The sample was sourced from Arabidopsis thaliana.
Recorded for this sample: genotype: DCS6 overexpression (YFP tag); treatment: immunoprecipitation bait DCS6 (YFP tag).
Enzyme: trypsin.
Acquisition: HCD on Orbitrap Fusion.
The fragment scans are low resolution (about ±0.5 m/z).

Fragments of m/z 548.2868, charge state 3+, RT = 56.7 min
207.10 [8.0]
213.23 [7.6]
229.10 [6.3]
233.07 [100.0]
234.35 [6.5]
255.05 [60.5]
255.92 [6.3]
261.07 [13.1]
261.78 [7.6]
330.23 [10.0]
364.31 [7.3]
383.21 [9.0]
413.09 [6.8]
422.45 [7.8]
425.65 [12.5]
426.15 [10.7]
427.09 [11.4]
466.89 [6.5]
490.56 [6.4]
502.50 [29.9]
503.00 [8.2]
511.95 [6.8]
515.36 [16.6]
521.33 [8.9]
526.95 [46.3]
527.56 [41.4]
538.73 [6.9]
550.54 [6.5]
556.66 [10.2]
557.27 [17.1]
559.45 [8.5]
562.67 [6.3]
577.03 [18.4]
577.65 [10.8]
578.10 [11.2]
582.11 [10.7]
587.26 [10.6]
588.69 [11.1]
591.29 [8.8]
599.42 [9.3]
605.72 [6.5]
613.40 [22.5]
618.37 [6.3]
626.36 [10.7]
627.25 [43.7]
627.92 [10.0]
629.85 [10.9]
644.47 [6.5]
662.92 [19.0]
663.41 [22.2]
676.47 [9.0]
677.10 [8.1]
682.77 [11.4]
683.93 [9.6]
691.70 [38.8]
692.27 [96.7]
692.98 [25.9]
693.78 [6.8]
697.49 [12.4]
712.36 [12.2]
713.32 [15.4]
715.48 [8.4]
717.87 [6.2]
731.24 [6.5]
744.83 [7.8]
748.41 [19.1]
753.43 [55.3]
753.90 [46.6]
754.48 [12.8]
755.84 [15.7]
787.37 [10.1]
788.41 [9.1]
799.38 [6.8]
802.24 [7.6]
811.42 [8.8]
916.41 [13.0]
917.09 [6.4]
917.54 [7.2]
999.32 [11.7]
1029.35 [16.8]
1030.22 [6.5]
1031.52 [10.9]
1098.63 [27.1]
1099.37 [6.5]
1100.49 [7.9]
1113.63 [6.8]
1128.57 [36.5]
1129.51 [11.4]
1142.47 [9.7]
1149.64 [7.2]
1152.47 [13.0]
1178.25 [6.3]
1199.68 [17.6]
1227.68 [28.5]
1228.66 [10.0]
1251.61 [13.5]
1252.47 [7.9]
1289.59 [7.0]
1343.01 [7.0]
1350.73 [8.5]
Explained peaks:
a2 233.07
y4(2+) 234.35
y2 255.05
b2 261.07
y10(2+) 577.03
b10(2+) 588.69
y11-H2O(2+) 618.37
y11(2+) 627.25
y6-H2O or a6 663.41
y12(2+) 692.27
y13(2+) 748.41
y10 1152.47
b11 1289.59
Sequence: M[+15.9949]LETSLRDVDLVVH
How sure: high, 99%
Mods: oxidation on M1 | Elemental formula: C70H119N19O24S | Monoisotopic mass: 1641.8396 Da | Intensity explained: 27% | Bond coverage: 7 of 13 | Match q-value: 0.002 | Termini: one end was not made by the enzyme | Stretches of unproven order: S5-D10, V13-H14